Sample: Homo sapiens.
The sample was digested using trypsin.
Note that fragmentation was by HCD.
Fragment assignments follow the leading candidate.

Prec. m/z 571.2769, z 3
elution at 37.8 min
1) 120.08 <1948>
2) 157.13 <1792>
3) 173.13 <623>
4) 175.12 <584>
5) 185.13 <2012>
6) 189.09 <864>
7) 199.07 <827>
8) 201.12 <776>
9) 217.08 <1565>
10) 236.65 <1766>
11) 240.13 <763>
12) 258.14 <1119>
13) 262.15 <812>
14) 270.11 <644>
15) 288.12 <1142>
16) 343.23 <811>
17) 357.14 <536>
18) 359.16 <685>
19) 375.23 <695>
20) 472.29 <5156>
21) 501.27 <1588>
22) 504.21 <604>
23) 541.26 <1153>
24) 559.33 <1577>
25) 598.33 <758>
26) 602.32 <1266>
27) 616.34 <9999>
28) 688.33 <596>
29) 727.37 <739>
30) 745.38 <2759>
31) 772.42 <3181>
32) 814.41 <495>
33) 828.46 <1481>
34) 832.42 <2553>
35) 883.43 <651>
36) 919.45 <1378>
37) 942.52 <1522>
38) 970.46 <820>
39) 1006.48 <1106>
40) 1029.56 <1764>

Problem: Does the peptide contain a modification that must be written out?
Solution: No, nothing to report.

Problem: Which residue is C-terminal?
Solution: Arginine (R).

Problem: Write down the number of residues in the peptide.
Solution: It contains 17 residues.

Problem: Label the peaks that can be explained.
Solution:
mz,ion
175.12,y1 +R
262.15,y2 +S
375.23,y3 +L
472.29,y4 +P
236.65,y4++
616.34,y6 +GS
745.38,y7 +E
832.42,y8 +S
919.45,y9 +S
1006.48,y10 +S
185.13,b2 +IA
598.33,y6-H2O
727.37,y7-H2O
814.41,y8-H2O
541.26,b6-H2O
688.33,b7-H2O
157.13,a2
173.13,int(LS-CO)
189.09,int(SE-CO)
199.07,int(SE-H2O)
201.12,int(LS)
217.08,int(SE)
270.11,int(ASE-H2O)
288.12,int(ASE)
359.16,int(ASEA)
120.08,imm F

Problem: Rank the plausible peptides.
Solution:
* IASEASFSSSEGSPLSR: 0.99

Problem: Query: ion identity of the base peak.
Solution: The ion at m/z 616.34 is y6, corresponding to the last 6 residues (GSPLSR), charge 1+.

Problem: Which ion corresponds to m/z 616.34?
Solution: The peak at m/z 616.34 belongs to y6, i.e. the last 6 residues (GSPLSR), charge 1+.

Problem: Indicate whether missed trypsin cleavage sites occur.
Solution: Count: 0.